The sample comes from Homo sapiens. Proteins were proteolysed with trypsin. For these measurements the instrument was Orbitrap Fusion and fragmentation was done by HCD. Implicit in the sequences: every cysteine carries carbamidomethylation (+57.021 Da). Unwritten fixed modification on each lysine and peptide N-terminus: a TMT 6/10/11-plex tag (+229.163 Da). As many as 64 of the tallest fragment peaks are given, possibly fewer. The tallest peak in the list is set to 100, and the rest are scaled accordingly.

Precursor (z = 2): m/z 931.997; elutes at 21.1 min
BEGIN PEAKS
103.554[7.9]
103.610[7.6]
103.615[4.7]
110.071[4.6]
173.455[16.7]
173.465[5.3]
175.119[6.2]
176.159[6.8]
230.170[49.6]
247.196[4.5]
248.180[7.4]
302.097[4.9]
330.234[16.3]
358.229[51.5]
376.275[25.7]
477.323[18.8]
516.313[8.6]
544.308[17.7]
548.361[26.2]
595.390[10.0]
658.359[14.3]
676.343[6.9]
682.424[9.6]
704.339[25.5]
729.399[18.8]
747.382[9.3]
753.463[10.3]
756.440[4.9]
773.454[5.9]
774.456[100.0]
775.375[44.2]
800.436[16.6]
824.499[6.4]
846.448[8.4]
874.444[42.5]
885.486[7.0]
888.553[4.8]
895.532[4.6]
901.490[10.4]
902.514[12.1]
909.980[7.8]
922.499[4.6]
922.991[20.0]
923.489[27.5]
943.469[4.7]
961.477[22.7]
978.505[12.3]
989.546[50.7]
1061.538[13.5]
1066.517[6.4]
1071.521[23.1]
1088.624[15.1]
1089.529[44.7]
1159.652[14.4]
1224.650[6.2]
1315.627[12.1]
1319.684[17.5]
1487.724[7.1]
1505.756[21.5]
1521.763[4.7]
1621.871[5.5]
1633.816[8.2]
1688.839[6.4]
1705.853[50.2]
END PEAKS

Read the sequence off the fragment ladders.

Converting the precursor at m/z 931.997 (2+) to neutral mass gives 1861.979 Da.

y ladder (C-terminus first), start = water + proton (19.018):
y1 376.275: +357.257 = K(+229.16)
y2 477.323: +101.048 = T
y3 548.361: +71.038 = A
y5 774.456: +226.095 = perhaps E + P (order unknown)
y6 902.514: +128.058 = Q
y7 989.546: +87.032 = S
y8 1088.624: +99.078 = V
y9 1159.652: +71.028 = A
y10 1319.684: +160.032 = C(+57.02)
y11 1505.756: +186.072 = W
From the end of the y ladder to the whole peptide (MH+): 357.23 = Q with the terminal +229.16

Stepping through the b ions from the N-terminus, beginning from a proton (1.007):
b1 358.229: +357.222 = Q with the terminal +229.16
b2 544.308: +186.079 = W
b3 704.339: +160.031 = C(+57.02)
b4 775.375: +71.036 = A
b5 874.444: +99.069 = V
b6 961.477: +87.033 = S
b7 1089.529: +128.052 = Q
b9 1315.627: +226.098 = perhaps E + P (order unknown)
b11 1487.724: +172.097 = perhaps A + T (order unknown)
How far from the last b ion to MH+ minus water? 357.25 = K(+229.16)

That gives QWCAVSQ(226.098 Da)ATK; these steps do not settle the rest.

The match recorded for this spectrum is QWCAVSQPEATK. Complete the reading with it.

226.098: PE, 226.095 by calculation
The whole peptide comes to 1861.976 Da, against 1861.979 measured.

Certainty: 0.99
Fragment matches:
tag ion 230.170
a1 330.234
b1 358.229
y1 376.275
y2 477.323
a2 516.313
b2 544.308
y3 548.361
a3 676.343
b3 704.339
a4 747.382
y5-H2O 756.440
y5 774.456
b4 775.375
a5 846.448
b5 874.444
y6-NH3 885.486
y6 902.514
prec-H2O++ 922.991
prec-NH3++ 923.489
b6-H2O 943.469
b6 961.477
y7 989.546
a7 1061.538
b7-H2O 1071.521
y8 1088.624
b7 1089.529
y9 1159.652
b9 1315.627
y10 1319.684
b11 1487.724
y11 1505.756